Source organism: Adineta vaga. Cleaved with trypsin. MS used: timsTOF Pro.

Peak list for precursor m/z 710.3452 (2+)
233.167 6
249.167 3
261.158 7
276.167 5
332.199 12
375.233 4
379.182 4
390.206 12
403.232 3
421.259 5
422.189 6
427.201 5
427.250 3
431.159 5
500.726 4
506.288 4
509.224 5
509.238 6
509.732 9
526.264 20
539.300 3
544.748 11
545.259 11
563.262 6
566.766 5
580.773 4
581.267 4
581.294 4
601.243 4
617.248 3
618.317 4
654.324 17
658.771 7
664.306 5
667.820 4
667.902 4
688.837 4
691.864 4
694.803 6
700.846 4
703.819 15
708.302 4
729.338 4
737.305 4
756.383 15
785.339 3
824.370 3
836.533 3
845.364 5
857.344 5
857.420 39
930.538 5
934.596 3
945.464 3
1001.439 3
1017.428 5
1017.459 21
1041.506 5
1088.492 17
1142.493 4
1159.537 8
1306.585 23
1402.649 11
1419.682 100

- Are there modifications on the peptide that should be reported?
  Yes, specifically carbamidomethylation on C5.

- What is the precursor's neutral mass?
  1418.676 Da, obtained as 2 × (m/z − 1.00728).

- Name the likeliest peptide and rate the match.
  LFAAC(+57.02)TTQHNTR (0.99)

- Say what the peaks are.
  233.17 = a2; 261.16 = b2; 276.17 = y2; 332.20 = b3; 390.21 = y3; 403.23 = b4; 500.73 = y8-NH3++; 509.22 = y8++; 544.75 = y9++; 545.26 = b5-H2O; 563.26 = b5; 664.31 = b6; 756.38 = y6; 857.42 = y7; 1017.46 = y8; 1088.49 = y9; 1142.49 = y10-NH3; 1159.54 = y10; 1306.59 = y11; 1419.68 = precursor